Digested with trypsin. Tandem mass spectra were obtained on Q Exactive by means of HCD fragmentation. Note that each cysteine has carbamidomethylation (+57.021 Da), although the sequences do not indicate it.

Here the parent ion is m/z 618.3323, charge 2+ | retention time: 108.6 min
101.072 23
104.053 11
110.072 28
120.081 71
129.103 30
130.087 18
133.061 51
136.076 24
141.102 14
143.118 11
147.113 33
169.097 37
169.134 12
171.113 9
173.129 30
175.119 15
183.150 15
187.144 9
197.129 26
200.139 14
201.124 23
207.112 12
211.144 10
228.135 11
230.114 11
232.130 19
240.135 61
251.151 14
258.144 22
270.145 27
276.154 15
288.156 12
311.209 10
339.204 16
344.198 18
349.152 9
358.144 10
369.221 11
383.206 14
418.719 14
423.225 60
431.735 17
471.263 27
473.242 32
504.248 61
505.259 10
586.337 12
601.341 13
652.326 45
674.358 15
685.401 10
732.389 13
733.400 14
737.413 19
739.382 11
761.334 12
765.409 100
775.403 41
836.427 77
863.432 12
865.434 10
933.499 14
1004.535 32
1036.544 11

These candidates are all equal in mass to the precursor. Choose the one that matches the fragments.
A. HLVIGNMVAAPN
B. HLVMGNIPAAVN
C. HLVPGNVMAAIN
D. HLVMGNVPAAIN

Selected: B, HLVMGNIPAAVN. The matched b and y ions number 6 for A, 10 for B, 2 for C and 3 for D.

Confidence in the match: near certain, 99%
Peak labels:
* 133.061 = y1
* 232.130 = y2
* 471.263 = y5
* 251.151 = b2
* 652.326 = b6
* 765.409 = b7
* 383.206 = b7 2+
* 431.735 = b8 2+
* 933.499 = b9
* 1004.535 = b10
* 423.225 = b8-NH3 2+
* 737.413 = a7
* 240.135 = int PAA
* 339.204 = int PAAV
* 104.053 = immonium M
* 110.072 = immonium H